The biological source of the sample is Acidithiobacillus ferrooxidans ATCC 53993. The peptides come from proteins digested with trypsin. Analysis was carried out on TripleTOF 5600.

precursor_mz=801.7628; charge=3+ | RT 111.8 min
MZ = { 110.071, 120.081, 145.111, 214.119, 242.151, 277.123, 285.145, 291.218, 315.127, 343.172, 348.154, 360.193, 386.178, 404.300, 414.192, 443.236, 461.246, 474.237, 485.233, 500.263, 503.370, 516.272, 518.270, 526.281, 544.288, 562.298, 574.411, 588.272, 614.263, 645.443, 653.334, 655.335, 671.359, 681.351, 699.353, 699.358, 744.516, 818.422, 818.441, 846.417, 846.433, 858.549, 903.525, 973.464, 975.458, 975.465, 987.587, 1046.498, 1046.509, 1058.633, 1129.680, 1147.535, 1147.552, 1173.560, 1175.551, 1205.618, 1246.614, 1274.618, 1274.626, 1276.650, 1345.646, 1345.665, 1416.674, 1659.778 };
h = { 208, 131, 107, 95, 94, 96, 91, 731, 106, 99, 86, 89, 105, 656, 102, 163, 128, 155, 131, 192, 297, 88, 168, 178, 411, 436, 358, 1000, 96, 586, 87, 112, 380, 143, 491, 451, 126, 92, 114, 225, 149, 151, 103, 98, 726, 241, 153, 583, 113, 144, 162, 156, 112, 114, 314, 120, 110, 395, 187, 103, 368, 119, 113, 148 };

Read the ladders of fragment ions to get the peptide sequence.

The precursor sits at m/z 801.7628 with charge 3+, so the neutral mass is 2402.267 Da.

y fragments, read from the C-terminus, starting with one water and one proton (19.018):
y1 291.218: +272.200 = K(+144.10)
y2 404.300: +113.082 = L/I
y3 503.370: +99.070 = V
y4 574.411: +71.041 = A
y5 645.443: +71.032 = A
y6 744.516: +99.073 = V
y7 858.549: +114.033 = N
y8 987.587: +129.038 = E
y9 1058.633: +71.046 = A
y10 1129.680: +71.047 = A
Final y -> MH+: 1273.59 = residues not identified by this step

b ions in order from the N-terminus, measured from a proton (1.007):
b? 461.246: +460.239 = residues not identified by this step
b? 562.298: +101.052 = T
b? 699.353: +137.055 = H
b? 846.417: +147.064 = F
b? 975.465: +129.048 = E
b? 1046.498: +71.033 = A
b? 1175.551: +129.053 = E
b? 1274.618: +99.067 = V
b? 1345.646: +71.028 = A
b? 1416.674: +71.028 = A
b? 1659.778: +243.104 = possibly D + Q, or E + N, or G + W

Result: [gap 460.239]THFEAEVAAENVAAVLK(+144.10), incomplete where a mass is shown. Each L may be isoleucine.

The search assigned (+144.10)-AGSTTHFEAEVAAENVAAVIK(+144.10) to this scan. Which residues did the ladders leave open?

Gap 460.239 -> (+144.10)-AGST (460.240)
The peptide's calculated mass is 2402.269 Da.

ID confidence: 0.99
Ion assignments: y1 291.22; y2 404.30; y3 503.37; y4 574.41; y5 645.44; y6 744.52; y7 858.55; y8 987.59; y9 1058.63; y10 1129.68; b4 461.25; b5 562.30; b6 699.35; b7 846.42; b8 975.47; b9 1046.50; b10 1175.55; b10++ 588.27; b11 1274.62; b12 1345.65; b13 1416.67; b15 1659.78; b4-H2O 443.24; b5-H2O 544.29; b6-H2O 681.35; a6 671.36; a10 1147.55; a11 1246.61; NV internal 214.12; VAA internal 242.15; FEA internal 348.15; H immonium 110.07; F immonium 120.08; whole tag 145.11